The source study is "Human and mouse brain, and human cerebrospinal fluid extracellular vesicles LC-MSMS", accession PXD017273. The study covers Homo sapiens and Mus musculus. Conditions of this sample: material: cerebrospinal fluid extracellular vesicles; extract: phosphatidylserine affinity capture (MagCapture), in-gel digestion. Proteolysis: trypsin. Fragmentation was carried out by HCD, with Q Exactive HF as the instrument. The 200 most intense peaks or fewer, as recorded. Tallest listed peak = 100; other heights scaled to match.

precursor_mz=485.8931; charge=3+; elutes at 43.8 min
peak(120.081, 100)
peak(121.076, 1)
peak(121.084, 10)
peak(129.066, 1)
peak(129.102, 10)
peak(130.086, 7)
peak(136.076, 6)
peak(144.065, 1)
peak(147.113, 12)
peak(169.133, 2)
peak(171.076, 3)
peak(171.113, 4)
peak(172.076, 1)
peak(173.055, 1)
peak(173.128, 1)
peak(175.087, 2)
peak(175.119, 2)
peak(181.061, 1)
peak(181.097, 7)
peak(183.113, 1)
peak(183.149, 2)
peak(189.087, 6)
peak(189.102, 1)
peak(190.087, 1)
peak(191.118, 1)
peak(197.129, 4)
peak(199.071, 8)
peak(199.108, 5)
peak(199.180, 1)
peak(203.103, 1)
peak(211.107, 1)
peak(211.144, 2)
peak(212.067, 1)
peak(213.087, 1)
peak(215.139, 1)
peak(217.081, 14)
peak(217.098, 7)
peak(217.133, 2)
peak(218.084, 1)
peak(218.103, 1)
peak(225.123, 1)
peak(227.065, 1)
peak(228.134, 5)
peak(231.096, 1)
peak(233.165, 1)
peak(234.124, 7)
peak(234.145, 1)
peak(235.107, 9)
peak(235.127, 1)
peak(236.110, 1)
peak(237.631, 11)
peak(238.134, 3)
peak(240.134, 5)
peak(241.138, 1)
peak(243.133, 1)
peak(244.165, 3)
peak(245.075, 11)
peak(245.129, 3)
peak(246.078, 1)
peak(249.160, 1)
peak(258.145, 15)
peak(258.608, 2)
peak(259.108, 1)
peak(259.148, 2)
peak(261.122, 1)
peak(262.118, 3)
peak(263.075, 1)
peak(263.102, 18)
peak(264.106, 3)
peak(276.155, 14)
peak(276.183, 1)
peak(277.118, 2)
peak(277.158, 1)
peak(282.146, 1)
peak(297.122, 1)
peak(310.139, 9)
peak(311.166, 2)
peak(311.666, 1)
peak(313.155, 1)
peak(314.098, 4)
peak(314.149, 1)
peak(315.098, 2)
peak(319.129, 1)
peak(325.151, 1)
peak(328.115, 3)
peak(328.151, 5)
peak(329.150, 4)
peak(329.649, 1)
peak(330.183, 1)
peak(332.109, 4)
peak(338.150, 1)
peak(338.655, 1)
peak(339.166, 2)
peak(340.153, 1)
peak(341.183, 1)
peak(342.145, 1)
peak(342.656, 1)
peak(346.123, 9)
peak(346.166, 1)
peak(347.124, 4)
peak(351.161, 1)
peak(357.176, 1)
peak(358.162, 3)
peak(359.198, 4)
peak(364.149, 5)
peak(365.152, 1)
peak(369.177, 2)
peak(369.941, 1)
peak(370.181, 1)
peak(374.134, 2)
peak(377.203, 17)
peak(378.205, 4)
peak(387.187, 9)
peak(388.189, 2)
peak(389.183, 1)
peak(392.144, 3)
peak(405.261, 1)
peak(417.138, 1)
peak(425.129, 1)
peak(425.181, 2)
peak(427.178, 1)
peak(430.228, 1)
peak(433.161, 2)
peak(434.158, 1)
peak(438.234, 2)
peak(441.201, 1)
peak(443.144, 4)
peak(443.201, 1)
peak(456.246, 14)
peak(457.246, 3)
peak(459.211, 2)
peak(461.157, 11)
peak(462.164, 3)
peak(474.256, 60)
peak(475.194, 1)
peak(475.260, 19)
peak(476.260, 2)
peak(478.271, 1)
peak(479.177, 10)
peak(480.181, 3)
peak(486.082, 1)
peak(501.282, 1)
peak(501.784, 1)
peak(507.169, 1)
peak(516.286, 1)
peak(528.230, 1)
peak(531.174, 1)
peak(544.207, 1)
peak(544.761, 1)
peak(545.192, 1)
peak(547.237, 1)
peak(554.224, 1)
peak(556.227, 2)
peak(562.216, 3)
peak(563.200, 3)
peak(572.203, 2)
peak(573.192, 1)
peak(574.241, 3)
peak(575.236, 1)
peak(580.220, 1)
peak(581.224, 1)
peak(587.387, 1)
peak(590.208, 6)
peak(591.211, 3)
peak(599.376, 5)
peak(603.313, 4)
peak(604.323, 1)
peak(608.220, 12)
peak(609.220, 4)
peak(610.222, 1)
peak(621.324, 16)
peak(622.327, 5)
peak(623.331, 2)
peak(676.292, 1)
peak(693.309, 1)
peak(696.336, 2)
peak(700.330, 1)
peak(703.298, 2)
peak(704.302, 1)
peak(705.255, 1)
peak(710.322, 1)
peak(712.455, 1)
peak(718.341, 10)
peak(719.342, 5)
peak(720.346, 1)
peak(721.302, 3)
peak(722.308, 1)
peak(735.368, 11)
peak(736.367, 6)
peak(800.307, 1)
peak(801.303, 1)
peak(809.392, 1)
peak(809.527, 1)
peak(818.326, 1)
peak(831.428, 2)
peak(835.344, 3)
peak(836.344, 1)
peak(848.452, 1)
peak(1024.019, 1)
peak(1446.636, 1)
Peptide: FDTDELNFPTEK [very high]
Mods: none
Calculated mass: 1454.6565 Da
Share of listed intensity explained: 77%
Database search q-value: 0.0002
Neutral mass: 1454.657 Da
Matched peaks: 120.081 [Imm-F] | 121.084 [Imm-F M+1] | 129.102 [y1-18] | 130.086 [y1-17] | 147.113 [y1] | 171.113 [internal PT-28] | 181.097 [internal PT-18] | 189.087 [internal DT-28] | 199.071 [internal DT-18] | 199.108 [internal PT] | 203.103 [internal TE-28] | 213.087 [internal TE-18] | 215.139 [internal EL-28] | 217.081 [internal DT] | 217.133 [internal FP-28] | 218.084 [internal DT M+1] | 225.123 [internal EL-18] | 227.065 [internal DE-18] | 228.134 [internal LN] | 231.096 [internal TE] | 234.124 [internal NF-28] | 235.107 [a2] | 235.127 [internal NF-28 M+1] | 236.110 [a2 M+1] | 237.631 [y4^2+] | 238.134 [y4^2+ M+1] | 243.133 [internal EL] | 245.075 [internal DE] | 245.129 [internal FP] | 246.078 [internal DE M+1] | 258.145 [y2-18] | 259.148 [y2-18 M+1] | 262.118 [internal NF] | 263.102 [b2] | 264.106 [b2 M+1] | 276.155 [y2] | 277.158 [y2 M+1] | 310.139 [internal PTE-18] | 311.166 [y5^2+] | 311.666 [y5^2+ M+1] | 314.098 [internal DTD-18] | 328.115 [internal TDE-18] | 328.151 [internal PTE] | 332.109 [internal DTD] | 339.166 [internal ELN-18] | 340.153 [internal DEL-18] | 346.123 [internal TDE] | 347.124 [internal TDE M+1] | 357.176 [internal ELN] | 358.162 [internal DEL] | 364.149 [b3] | 365.152 [b3 M+1] | 377.203 [y3] | 378.205 [y3 M+1] | 456.246 [y4-18] | 457.246 [y4-18 M+1] | 459.211 [internal TDEL] | 474.256 [y4] | 475.260 [y4 M+1] | 476.260 [y4 M+2] | 479.177 [b4] | 480.181 [b4 M+1] | 590.208 [b5-18] | 591.211 [b5-18 M+1] | 603.313 [y5-18] | 608.220 [b5] | 609.220 [b5 M+1] | 610.222 [b5 M+2] | 621.324 [y5] | 622.327 [y5 M+1] | 623.331 [y5 M+2] | 693.309 [a6] | 703.298 [b6-18] | 704.302 [b6-18 M+1] | 718.341 [y6-17] | 719.342 [y6-17 M+1] | 720.346 [y6-17 M+2] | 721.302 [b6] | 722.308 [b6 M+1] | 735.368 [y6] | 736.367 [y6 M+1] | 818.326 [b7-17] | 831.428 [y7-17] | 835.344 [b7] | 836.344 [b7 M+1] | 848.452 [y7]